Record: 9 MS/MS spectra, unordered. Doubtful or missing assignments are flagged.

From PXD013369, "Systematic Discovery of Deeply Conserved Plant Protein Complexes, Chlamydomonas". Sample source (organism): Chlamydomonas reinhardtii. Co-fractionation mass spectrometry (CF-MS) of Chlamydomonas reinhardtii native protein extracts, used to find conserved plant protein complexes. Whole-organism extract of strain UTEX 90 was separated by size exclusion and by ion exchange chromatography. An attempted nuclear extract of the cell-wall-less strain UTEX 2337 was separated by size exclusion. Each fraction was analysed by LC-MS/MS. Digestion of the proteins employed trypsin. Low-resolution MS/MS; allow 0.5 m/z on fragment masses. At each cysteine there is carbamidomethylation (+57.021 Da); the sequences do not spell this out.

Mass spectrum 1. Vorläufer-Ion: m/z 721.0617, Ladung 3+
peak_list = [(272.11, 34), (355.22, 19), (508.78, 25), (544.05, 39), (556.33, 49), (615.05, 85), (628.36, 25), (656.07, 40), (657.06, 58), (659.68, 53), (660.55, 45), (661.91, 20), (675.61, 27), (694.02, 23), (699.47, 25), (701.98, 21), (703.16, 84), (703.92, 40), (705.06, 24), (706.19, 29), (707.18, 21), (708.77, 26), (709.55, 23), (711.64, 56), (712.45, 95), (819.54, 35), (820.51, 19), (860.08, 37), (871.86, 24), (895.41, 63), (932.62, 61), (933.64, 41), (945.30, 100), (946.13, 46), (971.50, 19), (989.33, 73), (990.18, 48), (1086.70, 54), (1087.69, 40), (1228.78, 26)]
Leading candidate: RYAVSELLPDSTTVVKEPR with an M+1 precursor - 0.70
Peak labels:
y(2): 272.11
y(9)++: 508.78
y(11)++: 615.05
y(5): 628.36
b(6): 706.19
b(13)-H2O++ or b(13)-NH3++: 708.77
b(7): 819.54
b(7) 13C: 820.51
b(16)-H2O++ or b(16)-NH3++: 871.86
b(8): 932.62
b(8) 13C: 933.64
b(17)++: 945.30
y(11): 1228.78

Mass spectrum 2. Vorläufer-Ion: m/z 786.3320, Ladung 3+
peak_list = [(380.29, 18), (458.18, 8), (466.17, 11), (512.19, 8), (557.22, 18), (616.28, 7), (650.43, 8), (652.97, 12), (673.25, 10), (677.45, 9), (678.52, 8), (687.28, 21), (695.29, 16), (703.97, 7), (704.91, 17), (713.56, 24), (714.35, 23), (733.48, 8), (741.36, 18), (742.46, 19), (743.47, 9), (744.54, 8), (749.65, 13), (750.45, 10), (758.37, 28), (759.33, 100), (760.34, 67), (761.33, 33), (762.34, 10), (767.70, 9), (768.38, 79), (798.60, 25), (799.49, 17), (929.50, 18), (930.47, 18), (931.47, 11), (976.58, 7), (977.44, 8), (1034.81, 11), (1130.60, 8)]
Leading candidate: GYCHDTCGVCSGAGLPCVDLR with an M+3 precursor - 0.80
Peak labels:
y(6)++: 380.29
b(5)-NH3: 616.28
y(12)++: 652.97
b(13)++: 713.56
y(6)-H2O: 741.36
y(6): 759.33
b(15)++: 798.60
y(8): 929.50
b(18)++: 976.58

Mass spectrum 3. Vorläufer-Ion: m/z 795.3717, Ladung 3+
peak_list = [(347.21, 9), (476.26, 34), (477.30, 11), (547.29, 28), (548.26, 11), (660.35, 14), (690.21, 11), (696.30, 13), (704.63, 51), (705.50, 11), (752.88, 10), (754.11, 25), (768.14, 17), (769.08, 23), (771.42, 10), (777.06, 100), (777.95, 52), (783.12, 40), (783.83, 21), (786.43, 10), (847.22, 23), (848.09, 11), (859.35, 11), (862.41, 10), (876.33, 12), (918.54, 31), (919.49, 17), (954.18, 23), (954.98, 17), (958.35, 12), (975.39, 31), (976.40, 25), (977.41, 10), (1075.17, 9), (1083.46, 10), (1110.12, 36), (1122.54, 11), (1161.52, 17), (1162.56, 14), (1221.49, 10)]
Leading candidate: GCTGENAWVFVNEEEIAETVK with an M+2 precursor - 0.98
Molecular formula: C103H156N26O37S
Cleavages seen: 10 of 20
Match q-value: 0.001
Organism: Chlamydomonas reinhardtii
Peak labels:
y(3): 347.21
y(4): 476.26
y(4) 13C: 477.30
y(5): 547.29
y(5) 13C: 548.26
y(6): 660.35
b(7): 690.21
y(12)++: 704.63
y(13)++: 754.11
y(7)-H2O: 771.42
y(14)++: 847.22
b(8)-NH3: 859.35
b(8): 876.33
y(8) or b(16)++: 918.54
b(17)++: 954.18
b(9)-NH3: 958.35
b(9): 975.39
y(19)++: 1083.46
b(10): 1122.54
y(10): 1161.52
y(10) 13C: 1162.56
b(11): 1221.49

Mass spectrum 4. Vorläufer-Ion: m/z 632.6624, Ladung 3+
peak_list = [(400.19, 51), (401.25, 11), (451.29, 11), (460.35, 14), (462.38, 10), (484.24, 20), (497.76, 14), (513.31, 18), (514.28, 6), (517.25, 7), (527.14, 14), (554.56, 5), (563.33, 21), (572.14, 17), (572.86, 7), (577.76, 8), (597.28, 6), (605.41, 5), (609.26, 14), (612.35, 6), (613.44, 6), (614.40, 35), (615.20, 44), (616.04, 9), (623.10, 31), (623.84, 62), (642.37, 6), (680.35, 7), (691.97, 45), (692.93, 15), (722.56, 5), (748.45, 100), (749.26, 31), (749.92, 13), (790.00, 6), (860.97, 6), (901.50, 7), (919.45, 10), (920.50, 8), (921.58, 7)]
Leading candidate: HPHPQALAAACEVLPQR with an M+1 precursor - 0.99
Molecular formula: C82H131N27O23S
Cleavages seen: 9 of 16
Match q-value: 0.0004
Organism: Chlamydomonas reinhardtii
Peak labels:
y(3): 400.19
y(3) 13C: 401.25
b(4)-H2O or y(7)++: 451.29
b(9)++: 462.38
b(10)++: 497.76
y(4): 513.31
y(4) 13C: 514.28
b(11)++: 577.76
b(5): 597.28
y(11)-H2O++: 605.41
y(5): 612.35
y(11)++: 614.40
b(12)++: 642.37
b(13)++: 691.97
b(14)++: 748.45
b(16)++: 860.97
y(7): 901.50

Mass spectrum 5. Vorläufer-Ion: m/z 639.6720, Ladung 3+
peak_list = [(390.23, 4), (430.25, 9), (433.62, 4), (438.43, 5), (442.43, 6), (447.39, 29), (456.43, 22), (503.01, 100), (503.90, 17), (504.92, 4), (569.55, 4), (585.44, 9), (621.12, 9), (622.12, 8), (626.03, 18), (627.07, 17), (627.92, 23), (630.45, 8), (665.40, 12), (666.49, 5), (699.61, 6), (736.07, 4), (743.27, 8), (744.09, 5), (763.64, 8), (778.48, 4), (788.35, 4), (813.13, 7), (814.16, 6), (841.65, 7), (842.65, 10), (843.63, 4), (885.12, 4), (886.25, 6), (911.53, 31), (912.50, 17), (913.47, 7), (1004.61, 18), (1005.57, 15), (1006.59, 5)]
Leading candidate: SGSGTVTHLAPELFQVGSK with an M+2 precursor - 0.99
Molecular formula: C84H135N23O28
Cleavages seen: 9 of 18
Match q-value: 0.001
Organism: Chlamydomonas reinhardtii
Peak labels:
b(10)-H2O++: 447.39
b(10)++: 456.43
y(9)++: 503.01
b(12)++: 569.55
b(13)++: 626.03
y(6): 665.40
y(6) 13C: 666.49
b(14)++: 699.61
y(7): 778.48
b(16)++: 813.13
b(17)++: 841.65
y(16)++: 842.65
b(18)++: 885.12
y(17)++: 886.25
b(10): 911.53
b(10) 13C: 912.50
y(9): 1004.61

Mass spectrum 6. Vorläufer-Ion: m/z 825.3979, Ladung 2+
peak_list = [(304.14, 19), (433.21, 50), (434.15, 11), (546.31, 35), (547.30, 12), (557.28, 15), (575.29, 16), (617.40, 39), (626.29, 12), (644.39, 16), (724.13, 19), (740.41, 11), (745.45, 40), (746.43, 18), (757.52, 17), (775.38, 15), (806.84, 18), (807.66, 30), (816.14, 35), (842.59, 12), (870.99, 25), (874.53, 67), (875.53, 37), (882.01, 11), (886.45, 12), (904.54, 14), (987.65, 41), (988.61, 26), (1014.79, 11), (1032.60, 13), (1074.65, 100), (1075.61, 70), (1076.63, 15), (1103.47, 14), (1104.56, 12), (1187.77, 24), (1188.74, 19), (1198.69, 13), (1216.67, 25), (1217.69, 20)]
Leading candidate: AMDGSLSLEQALEER with an M+1 precursor - 0.99
Molecular formula: C67H113N19O27S
Cleavages seen: 10 of 14
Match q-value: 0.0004
Organism: Chlamydomonas reinhardtii
Peak labels:
y(2): 304.14
y(3): 433.21
y(3) 13C: 434.15
y(4): 546.31
b(6)-H2O: 557.28
b(6): 575.29
y(5): 617.40
b(7)-H2O: 644.39
y(13)++: 724.13
y(6): 745.45
y(6) 13C: 746.43
b(8)-H2O: 757.52
b(8): 775.38
precursor-H2O++: 816.14
y(7): 874.53
y(7) 13C: 875.53
b(9)-H2O: 886.45
b(9): 904.54
y(8): 987.65
y(8) 13C: 988.61
b(10): 1032.60
y(9): 1074.65
y(9) 13C: 1075.61
b(11): 1103.47
b(11) 13C: 1104.56
y(10): 1187.77
y(10) 13C: 1188.74
b(12)-H2O: 1198.69
b(12): 1216.67
b(12) 13C: 1217.69

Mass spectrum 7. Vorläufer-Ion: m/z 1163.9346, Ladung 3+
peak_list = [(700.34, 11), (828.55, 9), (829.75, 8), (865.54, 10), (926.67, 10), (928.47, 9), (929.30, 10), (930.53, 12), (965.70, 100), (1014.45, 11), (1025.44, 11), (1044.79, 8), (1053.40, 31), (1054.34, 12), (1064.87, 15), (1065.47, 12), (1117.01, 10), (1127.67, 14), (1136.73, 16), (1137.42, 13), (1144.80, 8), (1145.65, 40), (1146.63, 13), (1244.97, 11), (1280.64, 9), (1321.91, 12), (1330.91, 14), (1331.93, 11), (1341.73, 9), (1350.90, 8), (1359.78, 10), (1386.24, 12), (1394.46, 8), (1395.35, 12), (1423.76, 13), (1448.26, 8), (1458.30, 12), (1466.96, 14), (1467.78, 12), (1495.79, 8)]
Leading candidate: RPAVLADGTYATQSAVAEVSSASALAATGAGSGPNLR with an M+2 precursor - 0.60
Peak labels:
y(7): 700.34
y(9): 828.55
y(10): 929.30
b(10): 1044.79
y(12)-H2O: 1053.40
y(12)-H2O 13C: 1054.34
b(23)++: 1117.01
y(25)++: 1136.73
b(26)++: 1244.97
b(27)++: 1280.64
b(28)-H2O++: 1321.91
b(28)++: 1330.91
b(32)++: 1466.96

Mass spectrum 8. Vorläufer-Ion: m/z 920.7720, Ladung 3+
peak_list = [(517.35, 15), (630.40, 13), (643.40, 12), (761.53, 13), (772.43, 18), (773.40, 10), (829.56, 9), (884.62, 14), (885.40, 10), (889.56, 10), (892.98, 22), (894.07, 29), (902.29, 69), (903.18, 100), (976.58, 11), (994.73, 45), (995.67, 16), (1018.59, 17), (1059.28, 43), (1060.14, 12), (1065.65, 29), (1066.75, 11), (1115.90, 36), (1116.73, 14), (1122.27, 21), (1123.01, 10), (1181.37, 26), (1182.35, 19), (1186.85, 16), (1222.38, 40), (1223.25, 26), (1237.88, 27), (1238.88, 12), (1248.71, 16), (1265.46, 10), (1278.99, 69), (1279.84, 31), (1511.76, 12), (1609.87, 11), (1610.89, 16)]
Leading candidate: DAVLMIEGFCDFLTEEQMIEALGK with an M+1 precursor - 0.99
Molecular formula: C121H191N27O40S3
Cleavages seen: 16 of 23
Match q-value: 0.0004
Peak labels:
y(5): 517.35
y(6): 630.40
b(6): 643.40
y(7): 761.53
b(7): 772.43
b(7) 13C: 773.40
b(8): 829.56
y(8): 889.56
b(9): 976.58
y(17)++: 994.73
y(9): 1018.59
y(18)++: 1059.28
b(18)++: 1065.65
y(19)++: 1115.90
b(19)++: 1122.27
y(20)++: 1181.37
b(20)++: 1186.85
b(21)++: 1222.38
y(21)++: 1237.88
y(11): 1248.71
b(22)++: 1278.99
b(13): 1511.76

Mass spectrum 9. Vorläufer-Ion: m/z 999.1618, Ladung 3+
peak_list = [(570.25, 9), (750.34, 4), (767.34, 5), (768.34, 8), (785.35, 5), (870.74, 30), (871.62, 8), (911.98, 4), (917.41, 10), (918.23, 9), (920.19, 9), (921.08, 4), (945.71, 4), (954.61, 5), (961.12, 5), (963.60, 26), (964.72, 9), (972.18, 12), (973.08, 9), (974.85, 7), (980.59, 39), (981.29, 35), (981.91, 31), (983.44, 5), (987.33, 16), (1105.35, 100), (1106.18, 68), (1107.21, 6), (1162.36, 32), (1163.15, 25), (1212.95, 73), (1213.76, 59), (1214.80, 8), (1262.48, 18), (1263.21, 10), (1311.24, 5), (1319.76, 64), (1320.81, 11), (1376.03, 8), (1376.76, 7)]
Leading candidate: DQINVTNPWSVPVDLFFYREPEEAK with an M+2 precursor - 0.80; or DQINVTN[+0.9840]PWSVPVDLFFYREPEEAK with an M+1 precursor - 0.05
Deamidation and a 13C precursor both add about 1 Da.
Organism: Chlamydomonas reinhardtii
Peak labels (best match):
b(5): 570.25
b(7)-H2O: 767.34
b(7)-NH3: 768.34
b(7): 785.35
y(14)++: 870.74
y(15)++: 920.19
y(16)++: 963.60
b(17)++: 987.33
y(18)++: 1105.35
y(19)++: 1162.36
y(20)++: 1212.95
y(21)++: 1262.48
y(23)++: 1376.03